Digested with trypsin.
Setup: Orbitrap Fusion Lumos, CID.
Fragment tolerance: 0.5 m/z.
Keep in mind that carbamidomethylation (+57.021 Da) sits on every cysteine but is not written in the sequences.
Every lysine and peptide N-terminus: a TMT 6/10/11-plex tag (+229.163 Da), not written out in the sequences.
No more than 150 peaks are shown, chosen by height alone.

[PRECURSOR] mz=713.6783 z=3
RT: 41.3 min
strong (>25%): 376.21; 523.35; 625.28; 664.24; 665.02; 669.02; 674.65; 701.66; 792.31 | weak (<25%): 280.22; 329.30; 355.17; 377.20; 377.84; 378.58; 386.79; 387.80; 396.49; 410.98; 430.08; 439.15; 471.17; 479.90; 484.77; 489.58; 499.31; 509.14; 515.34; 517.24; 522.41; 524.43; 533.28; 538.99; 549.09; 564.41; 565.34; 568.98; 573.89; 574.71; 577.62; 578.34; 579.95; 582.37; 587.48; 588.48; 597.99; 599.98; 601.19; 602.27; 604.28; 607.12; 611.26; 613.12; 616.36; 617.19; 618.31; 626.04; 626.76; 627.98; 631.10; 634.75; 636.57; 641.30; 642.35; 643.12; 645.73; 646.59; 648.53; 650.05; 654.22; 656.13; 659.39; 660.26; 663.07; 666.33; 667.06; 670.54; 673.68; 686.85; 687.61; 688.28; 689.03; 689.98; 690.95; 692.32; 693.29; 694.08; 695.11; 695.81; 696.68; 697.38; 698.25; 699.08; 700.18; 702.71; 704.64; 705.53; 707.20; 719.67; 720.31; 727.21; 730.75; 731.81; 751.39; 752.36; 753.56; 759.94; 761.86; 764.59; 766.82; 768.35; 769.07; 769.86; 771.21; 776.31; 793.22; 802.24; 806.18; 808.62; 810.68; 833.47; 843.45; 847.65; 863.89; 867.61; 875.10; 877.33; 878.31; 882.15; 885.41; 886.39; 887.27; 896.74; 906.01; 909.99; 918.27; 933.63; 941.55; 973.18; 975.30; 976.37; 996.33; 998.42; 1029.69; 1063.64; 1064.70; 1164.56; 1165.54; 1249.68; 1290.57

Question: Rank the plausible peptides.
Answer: VQM(ox)TSPSSTGS(ph)PMFK - highly likely, 90%

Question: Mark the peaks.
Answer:
y1	376.21
y1 13C	377.20
y6-98^2 or b2-18	439.15
y2	523.35
y2 13C	524.43
b9-18^2 or y8-17^2	573.89
y8^2	582.37
b3	604.28
y10-98^2	625.28
b11-98^2	645.73
y3	654.22
y11-98^2	669.02
y10^2	674.65
y4	751.39
y4 13C	752.36
b13-98^2 or y12-17^2	759.94
b5	792.31
b5 13C	793.22
b14-98^2 or y13-17^2	833.47
y6-98	877.33
y6-98 13C	878.31
y5	918.27
y6	975.30
b7	976.37
b9	1164.56
b9 13C	1165.54
b11-98	1290.57

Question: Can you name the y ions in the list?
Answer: y1, y2, y3, y4, y5, y6, y8 and y10.